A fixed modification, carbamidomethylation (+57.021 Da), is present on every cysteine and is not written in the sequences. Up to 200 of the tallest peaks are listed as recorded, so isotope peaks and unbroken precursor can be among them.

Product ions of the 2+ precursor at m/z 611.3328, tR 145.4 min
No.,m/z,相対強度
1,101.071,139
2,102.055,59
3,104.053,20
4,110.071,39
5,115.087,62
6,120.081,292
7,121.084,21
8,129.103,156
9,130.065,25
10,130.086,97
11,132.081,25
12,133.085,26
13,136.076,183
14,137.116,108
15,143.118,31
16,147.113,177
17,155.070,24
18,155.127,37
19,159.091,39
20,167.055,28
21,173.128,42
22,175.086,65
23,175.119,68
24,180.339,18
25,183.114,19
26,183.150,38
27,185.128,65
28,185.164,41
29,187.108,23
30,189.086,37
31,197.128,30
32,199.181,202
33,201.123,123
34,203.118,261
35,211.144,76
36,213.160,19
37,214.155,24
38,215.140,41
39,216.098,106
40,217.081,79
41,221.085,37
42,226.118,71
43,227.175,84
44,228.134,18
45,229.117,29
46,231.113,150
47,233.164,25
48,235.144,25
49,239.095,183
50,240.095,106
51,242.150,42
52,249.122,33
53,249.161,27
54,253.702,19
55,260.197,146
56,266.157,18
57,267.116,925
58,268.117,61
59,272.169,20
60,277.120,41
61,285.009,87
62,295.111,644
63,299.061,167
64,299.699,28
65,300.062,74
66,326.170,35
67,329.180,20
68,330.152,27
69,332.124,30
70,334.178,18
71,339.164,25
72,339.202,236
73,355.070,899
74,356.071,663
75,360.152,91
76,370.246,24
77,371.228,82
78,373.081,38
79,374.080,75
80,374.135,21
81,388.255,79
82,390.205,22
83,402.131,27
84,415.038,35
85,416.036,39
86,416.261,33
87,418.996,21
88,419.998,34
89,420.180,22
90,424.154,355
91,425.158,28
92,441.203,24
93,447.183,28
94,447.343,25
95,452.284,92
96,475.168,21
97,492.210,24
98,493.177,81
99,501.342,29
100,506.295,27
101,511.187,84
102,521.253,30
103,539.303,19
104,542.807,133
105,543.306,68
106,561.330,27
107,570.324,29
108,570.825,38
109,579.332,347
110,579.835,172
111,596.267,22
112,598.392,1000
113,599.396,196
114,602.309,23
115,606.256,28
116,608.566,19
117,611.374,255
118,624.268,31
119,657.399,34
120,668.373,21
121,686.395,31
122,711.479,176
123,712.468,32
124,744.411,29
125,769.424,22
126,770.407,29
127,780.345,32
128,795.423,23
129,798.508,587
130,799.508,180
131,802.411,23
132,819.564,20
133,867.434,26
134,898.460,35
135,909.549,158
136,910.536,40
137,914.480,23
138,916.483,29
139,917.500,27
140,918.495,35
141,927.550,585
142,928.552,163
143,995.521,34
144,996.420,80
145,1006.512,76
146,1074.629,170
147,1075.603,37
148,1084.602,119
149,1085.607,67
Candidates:
  M[Oxidation]FESLPLQIK (99%)
Explained intensity: 57% | Bonds covered: 9 of 9 | Residues the ladder does not order: none
Matched peaks: immonium Q = 101.071 | immonium E = 102.055 | immonium M = 104.053 | immonium F = 120.081 | immonium F M+1 = 121.084 | y1-H2O = 129.103 | y1-NH3 = 130.086 | y1 = 147.113 | SL-CO internal = 173.128 | SL-H2O internal = 183.114 | LP-CO internal = 183.150 | ES-CO internal = 189.086 | SL internal = 201.123 | LP internal = 211.144 | LQ-CO internal = 214.155 | ES internal = 217.081 | b2-CH4SO = 231.113 | LQ internal = 242.150 | FE-CO internal = 249.122 | y2 = 260.197 | a2 = 267.116 | a2 M+1 = 268.117 | FE internal = 277.120 | b2 = 295.111 | y5 2+ = 299.699 | PLQ internal = 339.202 | y3-H2O = 370.246 | y3-NH3 = 371.228 | y3 = 388.255 | b3 = 424.154 | b3 M+1 = 425.158 | LPLQ internal = 452.284 | b4-H2O = 493.177 | y4 = 501.342 | b4 = 511.187 | prec-CH4SO 2+ = 579.332 | prec-CH4SO 2+ M+1 = 579.835 | y5 = 598.392 | y5 M+1 = 599.396 | b5-H2O = 606.256 | b5 = 624.268 | y6 = 711.479 | b7-CH4SO = 770.407 | y7 = 798.508 | y7 M+1 = 799.508 | b8-CH4SO = 898.460 | y8-H2O = 909.549 | y8 = 927.550 | y8 M+1 = 928.552 | y9 = 1074.629

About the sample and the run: organism=Homo sapiens. enzyme=trypsin. MS/MS fragmentation: HCD.